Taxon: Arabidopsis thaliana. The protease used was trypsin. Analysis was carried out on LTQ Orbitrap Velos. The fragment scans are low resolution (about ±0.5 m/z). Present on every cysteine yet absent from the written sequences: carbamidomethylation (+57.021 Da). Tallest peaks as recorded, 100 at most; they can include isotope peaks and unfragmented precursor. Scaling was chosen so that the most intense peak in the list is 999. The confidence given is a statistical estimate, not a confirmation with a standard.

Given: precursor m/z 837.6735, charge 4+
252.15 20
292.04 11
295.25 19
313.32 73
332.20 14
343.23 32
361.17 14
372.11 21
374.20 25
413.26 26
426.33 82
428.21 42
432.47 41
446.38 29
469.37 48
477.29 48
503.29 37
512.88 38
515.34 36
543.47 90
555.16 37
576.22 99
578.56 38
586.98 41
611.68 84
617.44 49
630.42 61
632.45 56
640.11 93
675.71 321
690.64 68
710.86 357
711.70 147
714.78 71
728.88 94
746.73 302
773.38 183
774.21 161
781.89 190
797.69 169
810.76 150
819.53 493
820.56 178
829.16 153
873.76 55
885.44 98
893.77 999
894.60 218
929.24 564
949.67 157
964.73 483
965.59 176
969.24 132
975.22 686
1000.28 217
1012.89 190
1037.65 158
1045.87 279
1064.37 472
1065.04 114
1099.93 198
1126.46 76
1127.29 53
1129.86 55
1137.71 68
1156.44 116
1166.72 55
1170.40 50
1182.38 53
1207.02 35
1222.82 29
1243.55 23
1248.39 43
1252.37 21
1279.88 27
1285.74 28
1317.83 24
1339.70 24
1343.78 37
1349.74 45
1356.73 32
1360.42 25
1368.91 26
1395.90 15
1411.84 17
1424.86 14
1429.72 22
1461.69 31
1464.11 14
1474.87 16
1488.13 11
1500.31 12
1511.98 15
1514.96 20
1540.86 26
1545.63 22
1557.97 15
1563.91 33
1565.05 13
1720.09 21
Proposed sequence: NVVLPTGGDAIIAGAAAAPEEIKADAENGEAGEAR (firm)
Chemical formula: C141H231N41O53 | Theoretical neutral mass: 3346.6641 Da | Error: +0.2 ppm | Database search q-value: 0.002 | Residues whose order the peaks leave open: N1-V2, P5-D9, A10-I11, P19-G29, A31-R35
What each peak is: 252.15 -> y5 2+, 313.32 -> b3, 426.33 -> b4, 503.29 -> y5, 611.68 -> b13 2+, 632.45 -> y6, 640.11 -> b14 2+, 675.71 -> b15 2+, 710.86 -> b16 2+, 746.73 -> b17 2+, 773.38 -> b18-H2O 2+ or b18-NH3 2+, 781.89 -> b18 2+, 893.77 -> y17 2+, 929.24 -> y18 2+, 964.73 -> y19 2+, 975.22 -> y31 3+, 1000.28 -> y20 2+, 1012.89 -> y32 3+, 1037.65 -> b11, 1045.87 -> y33 3+, 1064.37 -> y22 2+, 1099.93 -> y23 2+, 1156.44 -> y24 2+, 1248.39 -> y26 2+, 1349.74 -> b15, 1461.69 -> y31 2+